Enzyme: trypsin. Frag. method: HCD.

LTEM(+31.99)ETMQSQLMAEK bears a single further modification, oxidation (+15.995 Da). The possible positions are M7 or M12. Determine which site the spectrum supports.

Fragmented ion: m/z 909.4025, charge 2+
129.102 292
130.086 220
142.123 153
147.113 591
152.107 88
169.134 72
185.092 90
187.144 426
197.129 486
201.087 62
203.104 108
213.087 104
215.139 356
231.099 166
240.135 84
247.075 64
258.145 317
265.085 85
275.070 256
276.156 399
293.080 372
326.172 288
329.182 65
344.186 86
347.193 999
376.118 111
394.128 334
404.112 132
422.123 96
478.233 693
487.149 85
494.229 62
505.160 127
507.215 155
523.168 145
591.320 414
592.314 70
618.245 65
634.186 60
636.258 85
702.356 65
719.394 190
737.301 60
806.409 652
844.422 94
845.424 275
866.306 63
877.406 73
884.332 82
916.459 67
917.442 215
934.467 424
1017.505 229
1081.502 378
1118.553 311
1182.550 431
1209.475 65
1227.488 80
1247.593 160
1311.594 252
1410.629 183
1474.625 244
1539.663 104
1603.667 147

Looking at y4 at 478.233, y7 at 806.409 and y8 at 934.467, the match is with M7, not with M12. The site is M7, that is, LTEM(+31.99)ETM(+15.99)QSQLMAEK.

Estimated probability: 0.90
Explained peaks:
ion	m/z
y3	347.193
y4	478.233
y7	806.409
y1	147.113
b2-H2O	197.129
y10	1182.550
a2	187.144
y8	934.467
y5	591.320
y2	276.156
y9	1081.502
int. EM(+31.99)	293.080
b2	215.139
int. TEM(+31.99)	394.128
y2-H2O	258.145
y10-CH4SO	1118.553
y1-H2O	129.102
b3-H2O	326.172
int. EM(+31.99)-H2O	275.070
y11	1311.594
y12	1474.625
y9-CH4SO	1017.505
y1-NH3	130.086
y8-NH3	917.442
y12-CH4SO	1410.629
int. TE	231.099
y11-CH4SO	1247.593
b4	507.215
y13	1603.667
int. TEM(+31.99)E	523.168
int. EM(+31.99)E-H2O	404.112
int. TEM(+31.99)-H2O	376.118
int. TE-CO	203.104
y13-CH4SO	1539.663
int. TE-H2O	213.087
int. EM(+31.99)E	422.123
b5	636.258
int. EM(+31.99)-CO	265.085
b7	884.332
b10	1227.488
precursor-CH4SO++	877.406
y8-H2O	916.459
b10-H2O	1209.475
b5-H2O	618.245
y6-NH3	702.356
y3-H2O	329.182
int. AE	201.087
b6	737.301